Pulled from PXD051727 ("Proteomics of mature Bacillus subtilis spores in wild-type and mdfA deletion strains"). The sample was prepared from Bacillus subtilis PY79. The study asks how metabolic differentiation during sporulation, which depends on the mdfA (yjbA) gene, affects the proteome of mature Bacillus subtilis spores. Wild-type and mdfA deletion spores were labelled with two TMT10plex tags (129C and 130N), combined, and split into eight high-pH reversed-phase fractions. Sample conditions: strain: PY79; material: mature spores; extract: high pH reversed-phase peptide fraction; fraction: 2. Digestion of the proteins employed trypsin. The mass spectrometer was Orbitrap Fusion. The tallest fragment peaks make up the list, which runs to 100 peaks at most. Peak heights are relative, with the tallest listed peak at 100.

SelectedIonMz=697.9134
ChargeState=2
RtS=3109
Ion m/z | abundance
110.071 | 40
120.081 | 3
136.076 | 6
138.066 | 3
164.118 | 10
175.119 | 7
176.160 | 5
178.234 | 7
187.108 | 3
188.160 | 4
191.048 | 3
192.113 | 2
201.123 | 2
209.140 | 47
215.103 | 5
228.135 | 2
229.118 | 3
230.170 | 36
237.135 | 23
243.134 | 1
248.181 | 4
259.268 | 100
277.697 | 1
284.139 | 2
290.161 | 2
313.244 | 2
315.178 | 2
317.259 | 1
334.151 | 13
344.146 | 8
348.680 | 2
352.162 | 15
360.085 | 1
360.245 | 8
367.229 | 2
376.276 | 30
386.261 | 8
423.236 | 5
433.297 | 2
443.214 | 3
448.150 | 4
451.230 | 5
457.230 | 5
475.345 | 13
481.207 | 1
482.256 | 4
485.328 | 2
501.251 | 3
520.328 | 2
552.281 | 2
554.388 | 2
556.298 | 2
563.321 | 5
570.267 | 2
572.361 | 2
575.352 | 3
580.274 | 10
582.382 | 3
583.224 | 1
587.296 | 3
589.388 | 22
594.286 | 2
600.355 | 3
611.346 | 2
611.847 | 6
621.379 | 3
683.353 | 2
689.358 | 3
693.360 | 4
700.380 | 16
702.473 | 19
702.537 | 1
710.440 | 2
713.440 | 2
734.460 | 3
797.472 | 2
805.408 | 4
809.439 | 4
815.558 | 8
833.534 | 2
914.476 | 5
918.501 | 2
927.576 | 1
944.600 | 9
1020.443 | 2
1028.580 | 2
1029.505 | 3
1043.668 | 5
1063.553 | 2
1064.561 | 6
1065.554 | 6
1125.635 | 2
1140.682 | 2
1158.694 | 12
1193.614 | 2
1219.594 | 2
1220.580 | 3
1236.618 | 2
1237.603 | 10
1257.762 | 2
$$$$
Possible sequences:
* HVDVEIINVK[+229.1629] (50%)
* HVDVEILNVK[+229.1629] (50%)
Mass alone cannot separate the I and L versions.
Peak labels (first sequence):
mz,ion
110.071,immonium H
187.108,internal VD-CO
201.123,internal VE-CO
209.140,a2+
215.103,internal VD
228.135,internal IN
229.118,internal VE
230.170,tag ion
237.135,b2+
243.134,internal EI
334.151,b3-H2O+
344.146,internal DVE
352.162,b3+
376.276,y1+
423.236,a4+
443.214,internal VDVE
451.230,b4+
457.230,internal DVEI
475.345,y2+
552.281,a5+
572.361,y3-NH3+
580.274,b5+
589.388,y3+
693.360,b6+
702.473,y4+
815.558,y5+
927.576,y6-NH3+
944.600,y6+
1043.668,y7+
1140.682,y8-H2O+
1158.694,y8+
1257.762,y9+